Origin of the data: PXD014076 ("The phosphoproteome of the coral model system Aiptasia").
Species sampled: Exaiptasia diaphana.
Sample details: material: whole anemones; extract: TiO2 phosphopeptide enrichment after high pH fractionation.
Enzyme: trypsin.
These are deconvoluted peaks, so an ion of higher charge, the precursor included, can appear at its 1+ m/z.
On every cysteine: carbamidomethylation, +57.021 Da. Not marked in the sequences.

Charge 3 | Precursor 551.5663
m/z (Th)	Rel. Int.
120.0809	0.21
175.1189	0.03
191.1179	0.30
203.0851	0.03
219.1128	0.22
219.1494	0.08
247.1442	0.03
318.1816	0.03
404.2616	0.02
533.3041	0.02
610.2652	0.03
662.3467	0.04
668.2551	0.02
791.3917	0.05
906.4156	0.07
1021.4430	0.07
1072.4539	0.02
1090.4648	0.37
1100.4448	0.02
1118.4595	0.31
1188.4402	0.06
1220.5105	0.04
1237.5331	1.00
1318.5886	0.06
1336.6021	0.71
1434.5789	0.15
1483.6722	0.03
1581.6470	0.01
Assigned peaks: 175.1189 is y1, 404.2616 is y3, 533.3041 is y4, 662.3467 is y5, 791.3917 is y6, 906.4156 is y7, 1021.4430 is y8, 1188.4402 is y9, 668.2551 is y10 2+, 1434.5789 is y11, 1581.6470 is y12, 219.1128 is b2, 318.1816 is b3, 1090.4648 is y9-H3PO4, 1237.5331 is y10-H3PO4, 1336.6021 is y11-H3PO4, 1483.6722 is y12-H3PO4, 191.1179 is a2, 219.1494 is FV-CO internal, 247.1442 is FV internal, 120.0809 is imm F
Candidates, best first:
1. AFVFS(ph)DDEEETKR (99%)
Modified residues: phosphorylation on S5
Elemental formula: C68H102N17O29P
Calculated monoisotopic mass: 1651.6767 Da
Precursor mass error: +0.2 ppm
Matched intensity: 87%
Backbone bonds with an ion: 11 of 12
From protein: Eukaryotic translation initiation factor 3 subunit C (A0A913WVC0)
Residues: 33-45
Taxon: Exaiptasia diaphana
Observed mass: 1651.677 Da
Residues whose order the peaks leave open: T11-K12